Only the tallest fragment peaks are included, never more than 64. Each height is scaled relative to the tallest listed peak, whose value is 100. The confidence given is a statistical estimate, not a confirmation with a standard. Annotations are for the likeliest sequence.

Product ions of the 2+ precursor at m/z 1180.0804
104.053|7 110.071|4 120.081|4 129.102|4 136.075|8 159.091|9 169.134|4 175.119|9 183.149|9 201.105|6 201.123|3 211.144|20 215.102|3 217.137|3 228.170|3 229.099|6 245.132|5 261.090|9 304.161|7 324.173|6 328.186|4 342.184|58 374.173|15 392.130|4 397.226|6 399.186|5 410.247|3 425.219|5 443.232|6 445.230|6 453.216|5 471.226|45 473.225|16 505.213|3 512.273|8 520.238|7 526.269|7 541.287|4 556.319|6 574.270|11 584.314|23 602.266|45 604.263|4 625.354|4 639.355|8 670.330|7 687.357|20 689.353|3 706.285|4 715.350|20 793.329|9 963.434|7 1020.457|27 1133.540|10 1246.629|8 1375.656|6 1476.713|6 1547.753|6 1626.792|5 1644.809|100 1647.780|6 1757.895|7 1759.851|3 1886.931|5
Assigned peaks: {"y1": 175.119, "y2": 304.161, "y4": 520.238, "y7": 793.329, "y9": 963.434, "y10": 1020.457, "y11": 1133.540, "y12": 1246.629, "y13": 1375.656, "y14": 1476.713, "y15": 1547.753, "y16": 1644.809, "y17": 1757.895, "y18": 1886.931, "b2": 229.099, "b3": 342.184, "b4": 473.225, "b5": 602.266, "b6": 715.350, "y16-H2O": 1626.792, "b3-H2O": 324.173, "a2": 201.105, "a4": 445.230, "a5": 574.270, "a6": 687.357, "internal PL-CO": 183.149, "internal IS": 201.123, "internal PL": 211.144, "internal LM-CO": 217.137, "internal LM": 245.132, "internal ME": 261.090, "internal LME": 374.173, "internal PATE": 399.186, "internal PLME": 471.226, "internal PATEL": 512.273, "internal PLMEI": 584.314, "internal PATELI": 625.354, "imm(M)": 104.053}
Best match: MPLMEIPATELIGGISGESEER, probability 99%
Chemical formula: C100H167N25O36S2 | Matched intensity: 82% | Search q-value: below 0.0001 | Observed mass: 2358.146 Da

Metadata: Origin (species): Drosophila melanogaster. Enzymatic digestion was performed using trypsin. Instrument: Q Exactive, HCD.